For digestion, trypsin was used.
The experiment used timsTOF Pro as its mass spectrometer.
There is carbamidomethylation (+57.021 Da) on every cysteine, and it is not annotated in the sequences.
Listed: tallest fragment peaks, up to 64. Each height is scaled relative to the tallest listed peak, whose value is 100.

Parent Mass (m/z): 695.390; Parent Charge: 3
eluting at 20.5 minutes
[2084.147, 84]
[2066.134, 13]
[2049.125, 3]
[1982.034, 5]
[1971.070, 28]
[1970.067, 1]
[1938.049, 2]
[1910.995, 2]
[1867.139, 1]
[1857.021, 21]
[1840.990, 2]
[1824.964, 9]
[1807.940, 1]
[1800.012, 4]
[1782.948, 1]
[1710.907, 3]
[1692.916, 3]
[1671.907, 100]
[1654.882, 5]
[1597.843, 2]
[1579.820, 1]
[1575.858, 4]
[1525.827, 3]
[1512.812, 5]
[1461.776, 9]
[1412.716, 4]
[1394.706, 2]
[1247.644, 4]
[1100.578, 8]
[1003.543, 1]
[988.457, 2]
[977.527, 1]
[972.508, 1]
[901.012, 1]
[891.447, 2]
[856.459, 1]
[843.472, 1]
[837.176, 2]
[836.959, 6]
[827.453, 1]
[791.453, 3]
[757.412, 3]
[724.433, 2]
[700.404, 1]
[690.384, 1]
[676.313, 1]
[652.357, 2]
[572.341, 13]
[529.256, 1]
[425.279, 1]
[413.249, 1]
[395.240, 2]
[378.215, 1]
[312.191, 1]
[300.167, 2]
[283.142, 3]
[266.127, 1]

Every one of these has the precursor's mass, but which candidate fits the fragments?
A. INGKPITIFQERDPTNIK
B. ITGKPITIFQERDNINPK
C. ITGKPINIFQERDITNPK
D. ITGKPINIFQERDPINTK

A
In terms of matched b and y ions, the counts are 16 for A, 4 for B, 10 for C and 9 for D.

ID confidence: 0.99
Fragment assignments: 300.167 int. NGK | 312.191 int. PIT | 395.240 b4-H2O | 413.249 b4 | 425.279 int. PITI | 572.341 y5 | 690.384 b12-H2O++ | 700.404 int. PITIFQ | 724.433 b7 | 827.453 y14-H2O++ | 843.472 y7 | 972.508 y8 | 977.527 y17-NH3++ | 1100.578 y9 | 1247.644 y10 | 1461.776 y12 | 1512.812 b13 | 1654.882 y14-NH3 | 1671.907 y14 | 1692.916 b15-H2O | 1710.907 b15 | 1782.948 y15-NH3 | 1800.012 y15 | 1807.940 b16-NH3 | 1824.964 b16 | 1857.021 y16 | 1938.049 b17 | 1971.070 y17 | 2084.147 p